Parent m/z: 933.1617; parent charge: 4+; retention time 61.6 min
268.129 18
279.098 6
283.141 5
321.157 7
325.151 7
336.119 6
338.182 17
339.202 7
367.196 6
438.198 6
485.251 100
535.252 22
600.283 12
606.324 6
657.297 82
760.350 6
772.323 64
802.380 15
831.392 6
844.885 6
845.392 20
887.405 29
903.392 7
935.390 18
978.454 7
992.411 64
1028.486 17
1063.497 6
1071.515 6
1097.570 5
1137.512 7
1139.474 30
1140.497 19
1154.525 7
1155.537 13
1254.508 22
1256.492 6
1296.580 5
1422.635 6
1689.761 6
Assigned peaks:
- 338.18: y2+
- 485.25: y3+
- 600.28: y4+
- 657.30: y5+
- 772.32: y6+
- 935.39: y7+
- 992.41: y8+
- 1139.47: y9+
- 1254.51: y10+
- 283.14: b3+
- 887.41: b10+
- 1154.53: b13+
- 844.89: b19++
- 978.45: b22++
- 1071.52: b24++
- 321.16: y2-NH3+
- 1137.51: b13-NH3+
- 268.13: internal-GP(ox)P
- 279.10: internal-YD
- 325.15: internal-GP(ox)PG
- 336.12: internal-GYD
- 367.20: internal-P(ox)PGV
- 438.20: internal-P(ox)GPP(ox)G
- 535.25: internal-P(ox)PGPP(ox)G
ID: GPQGHQGPAGP(ox)PGPP(ox)GPP(ox)GP(ox)PGVSGGGYDFGYDGDFYR - speculative; alternatively GPQGHQGPAGPP(ox)GPPGP(ox)P(ox)GP(ox)PGVSGGGYDFGYDGDFYR - speculative; alternatively GPQGHQGPAGP(ox)PGPPGP(ox)P(ox)GPP(ox)GVSGGGYDFGYDGDFYR - speculative
The doubt is over which residue is modified.

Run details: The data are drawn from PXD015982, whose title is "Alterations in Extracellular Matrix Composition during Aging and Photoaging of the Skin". Species: Homo sapiens. Experimental condition: material: skin, hip; extract: insoluble ECM fraction (CNBr digest). The sample was digested using trypsin. Note that the instrument was LTQ Orbitrap Velos.